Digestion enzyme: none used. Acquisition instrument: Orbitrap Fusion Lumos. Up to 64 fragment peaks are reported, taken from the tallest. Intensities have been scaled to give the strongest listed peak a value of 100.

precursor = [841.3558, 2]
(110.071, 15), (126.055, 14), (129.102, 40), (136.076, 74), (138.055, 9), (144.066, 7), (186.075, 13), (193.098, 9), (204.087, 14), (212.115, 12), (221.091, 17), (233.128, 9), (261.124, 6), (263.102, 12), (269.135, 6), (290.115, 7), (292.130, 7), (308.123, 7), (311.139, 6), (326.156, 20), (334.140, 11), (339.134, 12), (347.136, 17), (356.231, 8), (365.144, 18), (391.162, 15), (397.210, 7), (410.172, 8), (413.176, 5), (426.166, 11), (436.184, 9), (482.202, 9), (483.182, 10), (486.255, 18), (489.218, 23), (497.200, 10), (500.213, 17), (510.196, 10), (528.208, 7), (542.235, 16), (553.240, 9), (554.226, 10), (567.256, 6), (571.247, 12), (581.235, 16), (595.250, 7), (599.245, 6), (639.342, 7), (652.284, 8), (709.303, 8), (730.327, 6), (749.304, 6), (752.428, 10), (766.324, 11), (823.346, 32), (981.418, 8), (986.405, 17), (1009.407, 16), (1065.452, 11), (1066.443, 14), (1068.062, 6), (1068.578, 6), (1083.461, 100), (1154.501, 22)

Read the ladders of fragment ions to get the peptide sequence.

The precursor at m/z 841.3558, charge 2+, has a neutral mass of 1680.697 Da.

y series, read from the C-terminus, starting from water plus a proton (19.018):
y(n) 212.115: +193.097 = a gap, not read here
y(n) 269.135: +57.020 = G
y(n) 326.156: +57.021 = G
y(n) 489.218: +163.062 = Y
y(n) 652.284: +163.066 = Y
y(n) 709.303: +57.019 = G
y(n) 766.324: +57.021 = G
y(n) 823.346: +57.022 = G
y(n) 986.405: +163.059 = Y
y(n) 1083.461: +97.056 = P
y(n) 1154.501: +71.040 = A
MH+ minus the last y ion: 527.20 = a gap, not read here

Stepping through the b ions from the N-terminus, beginning from a proton (1.007):
b(n) 308.123: +307.116 = a gap, not read here
b(n) 365.144: +57.021 = G
b(n) 528.208: +163.064 = Y
b(n) 599.245: +71.037 = A

So far the sequence reads {307.116}GYAPYGGGYYGG{193.097}, with masses in place of the unread parts.

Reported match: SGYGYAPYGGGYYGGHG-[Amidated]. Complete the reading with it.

307.116 = SGY (calculated 307.117)
193.097 = HG-[Amidated] (calculated 193.096)
Calculated mass 1680.696 Da; observed 1680.697 Da.

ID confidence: 99%
Fragment matches:
- 110.071: H immonium
- 136.076: Y immonium
- 193.098: int. GY-CO
- 212.115: y2
- 221.091: int. GY
- 233.128: int. PY-CO
- 261.124: int. PY
- 269.135: y3
- 290.115: b3-H2O
- 292.130: int. GYA
- 308.123: b3
- 326.156: y4
- 347.136: b4-H2O
- 365.144: b4
- 489.218: y5
- 500.213: a5
- 510.196: b5-H2O
- 528.208: b5
- 542.235: y11 2+
- 571.247: a6
- 581.235: b6-H2O
- 595.250: int. PYGGGY
- 599.245: b6
- 652.284: y6
- 709.303: y7
- 766.324: y8
- 823.346: y9
- 986.405: y10
- 1083.461: y11
- 1154.501: y12